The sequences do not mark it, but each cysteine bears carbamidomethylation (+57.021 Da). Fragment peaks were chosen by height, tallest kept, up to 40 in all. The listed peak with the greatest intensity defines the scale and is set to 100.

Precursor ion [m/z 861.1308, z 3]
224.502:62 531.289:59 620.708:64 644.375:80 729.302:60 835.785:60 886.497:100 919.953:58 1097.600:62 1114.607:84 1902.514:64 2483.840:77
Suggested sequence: AAVYTTAVLEYLTAEVLELAGNAAK (60%); none of these (40%)
Measured neutral mass: 2580.371 Da
Ions assigned: 531.29 [y(6)], 644.38 [y(7)], 886.50 [y(9)], 1097.60 [y(11)-NH3], 1114.61 [y(11)]

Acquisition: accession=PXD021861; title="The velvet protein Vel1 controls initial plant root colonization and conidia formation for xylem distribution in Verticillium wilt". The sample material stems from Verticillium dahliae JR2. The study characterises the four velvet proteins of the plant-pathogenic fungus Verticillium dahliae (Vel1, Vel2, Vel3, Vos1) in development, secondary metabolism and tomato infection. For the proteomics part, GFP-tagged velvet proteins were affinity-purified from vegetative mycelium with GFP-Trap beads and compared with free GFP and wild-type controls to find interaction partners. Protein digestion was performed with trypsin. MS/MS acquired on Q Exactive HF. The software merged each recognised isotope cluster into one peak at charge 1.